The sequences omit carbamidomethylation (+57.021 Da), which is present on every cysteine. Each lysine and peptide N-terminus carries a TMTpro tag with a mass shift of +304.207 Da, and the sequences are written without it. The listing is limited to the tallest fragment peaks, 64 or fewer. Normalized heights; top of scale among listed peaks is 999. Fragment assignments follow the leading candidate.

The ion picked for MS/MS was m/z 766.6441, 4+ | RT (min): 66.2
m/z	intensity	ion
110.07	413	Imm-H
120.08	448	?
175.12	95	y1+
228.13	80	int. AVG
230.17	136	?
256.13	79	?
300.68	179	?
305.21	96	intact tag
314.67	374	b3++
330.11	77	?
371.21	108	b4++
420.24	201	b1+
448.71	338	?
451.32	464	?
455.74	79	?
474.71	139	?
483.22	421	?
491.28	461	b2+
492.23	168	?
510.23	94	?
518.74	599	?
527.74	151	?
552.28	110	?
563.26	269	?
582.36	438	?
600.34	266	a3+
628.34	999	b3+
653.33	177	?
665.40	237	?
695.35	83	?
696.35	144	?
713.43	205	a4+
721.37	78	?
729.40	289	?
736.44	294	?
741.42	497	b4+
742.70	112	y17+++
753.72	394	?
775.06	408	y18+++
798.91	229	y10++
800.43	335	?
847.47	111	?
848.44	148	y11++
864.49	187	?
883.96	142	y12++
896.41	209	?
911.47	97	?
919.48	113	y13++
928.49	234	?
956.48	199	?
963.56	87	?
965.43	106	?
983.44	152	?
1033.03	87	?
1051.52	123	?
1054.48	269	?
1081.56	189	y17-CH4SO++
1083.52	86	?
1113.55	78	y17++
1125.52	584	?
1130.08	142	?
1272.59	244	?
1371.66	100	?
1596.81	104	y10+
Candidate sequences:
- DAHLPPGSM[Oxidation]AAVGLSWEECKQR: 90%
Modifications: oxidation on M9 | Formula: C120[13C]14H213N33[15N]4O40S2 | Monoisotopic mass: 3062.5563 Da | Mass error: -2.9 ppm | Intensity explained: 37% | Bonds covered: 10 of 21 | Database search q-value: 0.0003 | Source protein: Fatty acid synthase (Fasn, P19096) | Position in protein: 612-633 | Observed mass: 3062.547 Da | Residues whose order the peaks leave open: P6-M9, G13-Q21
Likely also present: SCTNESAAFVQAM[Oxidation]MK, charge 3, m/z 767.05; its peaks: y1+ at 451.32 | b2+ at 552.28 | y2+ at 582.36 | b3+ at 653.33 | y3+ at 729.40 | y4+ at 800.43 | b5+ at 896.41 | y5+ at 928.49 | b6+ at 983.44 | b7+ at 1054.48 | b8+ at 1125.52 | b9+ at 1272.59 | b10+ at 1371.66

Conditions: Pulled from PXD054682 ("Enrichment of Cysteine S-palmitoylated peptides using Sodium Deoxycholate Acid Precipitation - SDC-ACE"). The study covers Acyrthosiphon pisum and Mus musculus. Proteolysis was carried out with trypsin. Which fragmentation method? HCD.